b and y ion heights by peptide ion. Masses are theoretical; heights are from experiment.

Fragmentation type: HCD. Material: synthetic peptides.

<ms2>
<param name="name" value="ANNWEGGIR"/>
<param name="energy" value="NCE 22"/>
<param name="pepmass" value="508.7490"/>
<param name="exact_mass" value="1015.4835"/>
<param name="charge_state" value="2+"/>
<mzs>175.119 186.087 288.203 300.130 345.224 359.188 402.246 416.209 473.230 486.210 531.289 615.252 717.368 831.411 842.379</mzs>
<intensities>160 659 40 340 90 30 809 430 240 180 999 80 460 500 20</intensities>
<ion>"y1" "b2" "y2" "b3" "y3" "y6++" "y4" "y7++" "y8++" "b4" "y5" "b5" "y6" "y7" "b8"</ion>
</ms2>

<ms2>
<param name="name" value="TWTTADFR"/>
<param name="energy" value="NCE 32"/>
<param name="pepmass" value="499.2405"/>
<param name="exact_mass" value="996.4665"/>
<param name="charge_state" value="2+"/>
<mzs>175.119 288.134 322.187 389.182 437.214 490.230 508.251 609.299 710.347 896.426</mzs>
<intensities>50 290 779 30 50 20 90 240 999 20</intensities>
<ion>"y1" "b2" "y2" "b3" "y3" "b4" "y4" "y5" "y6" "y7"</ion>
</ms2>

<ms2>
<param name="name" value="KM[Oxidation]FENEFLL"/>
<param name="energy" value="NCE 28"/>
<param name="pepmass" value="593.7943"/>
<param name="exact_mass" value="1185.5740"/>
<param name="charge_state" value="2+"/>
<mzs>132.102 245.186 276.138 333.649 392.254 398.171 423.206 471.705 528.247 552.249 666.292 795.334 942.403 1055.487</mzs>
<intensities>180 280 20 20 10 170 20 40 10 40 80 829 999 220</intensities>
<ion>"y1" "y2" "b2" "b5++" "y3" "b6++" "b3" "b7++" "b8++" "b4" "b5" "b6" "b7" "b8"</ion>
</ms2>

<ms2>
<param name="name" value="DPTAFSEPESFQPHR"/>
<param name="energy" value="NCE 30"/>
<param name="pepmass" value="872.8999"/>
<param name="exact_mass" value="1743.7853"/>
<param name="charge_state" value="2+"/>
<mzs>175.119 213.087 314.135 385.172 409.231 499.246 532.240 537.289 607.283 619.272 680.818 684.358 716.336 748.315 771.390 815.386 900.432 997.485 1126.528 1213.560 1360.628 1431.665 1532.713</mzs>
<intensities>80 80 190 180 240 80 180 50 10 50 30 40 30 60 130 80 20 999 190 589 430 140 60</intensities>
<ion>"y1" "b2" "b3" "b4" "y3" "y8++" "b5" "y4" "y10++" "b6" "y11++" "y5" "y12++" "b7" "y6" "y14++" "y7" "y8" "y9" "y10" "y11" "y12" "y13"</ion>
</ms2>

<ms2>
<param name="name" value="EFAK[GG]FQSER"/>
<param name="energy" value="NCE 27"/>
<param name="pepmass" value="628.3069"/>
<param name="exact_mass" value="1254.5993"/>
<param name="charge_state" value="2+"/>
<mzs>175.119 277.118 304.162 348.155 391.194 454.733 490.251 519.252 563.786 590.293 666.321 865.420 908.458 979.496</mzs>
<intensities>80 100 70 30 400 190 280 350 90 50 999 30 310 410</intensities>
<ion>"y1" "b2" "y2" "b3" "y3" "y6++" "y7++" "y4" "y8++" "b4" "y5" "b6" "y6" "y7"</ion>
</ms2>